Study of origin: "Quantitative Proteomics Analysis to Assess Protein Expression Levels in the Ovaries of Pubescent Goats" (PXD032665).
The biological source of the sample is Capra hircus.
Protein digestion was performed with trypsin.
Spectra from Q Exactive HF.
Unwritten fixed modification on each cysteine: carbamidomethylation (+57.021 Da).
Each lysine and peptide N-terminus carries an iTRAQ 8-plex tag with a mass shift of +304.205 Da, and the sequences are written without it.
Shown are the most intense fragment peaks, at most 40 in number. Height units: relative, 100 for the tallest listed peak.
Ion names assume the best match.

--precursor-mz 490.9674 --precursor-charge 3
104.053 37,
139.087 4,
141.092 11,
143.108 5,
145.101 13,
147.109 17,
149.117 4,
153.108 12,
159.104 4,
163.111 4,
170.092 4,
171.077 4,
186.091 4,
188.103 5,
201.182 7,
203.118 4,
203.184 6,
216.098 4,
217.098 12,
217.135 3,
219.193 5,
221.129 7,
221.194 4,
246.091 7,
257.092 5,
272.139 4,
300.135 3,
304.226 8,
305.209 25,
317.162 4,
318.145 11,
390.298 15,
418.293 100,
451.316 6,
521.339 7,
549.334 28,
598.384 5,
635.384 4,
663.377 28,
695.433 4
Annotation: 451.316 y1, 598.384 y2, 695.433 y3, 418.293 b1, 549.334 b2, 663.377 b3, 390.298 a1, 521.339 a2, 635.384 a3, 246.091 internal MN, 104.053 immonium M, 305.209 tag ion
Peptide: IMNLPFK
How sure: 98%
PTMs: only the fixed ones | Formula: C55[13C]14H115N15[15N]2O15S | Calculated mass: 1469.8890 Da | Precursor error: -5.8 ppm | Bonds covered: 6 of 6 | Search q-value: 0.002 | Observed mass: 1469.880 Da | Order taken from the database: none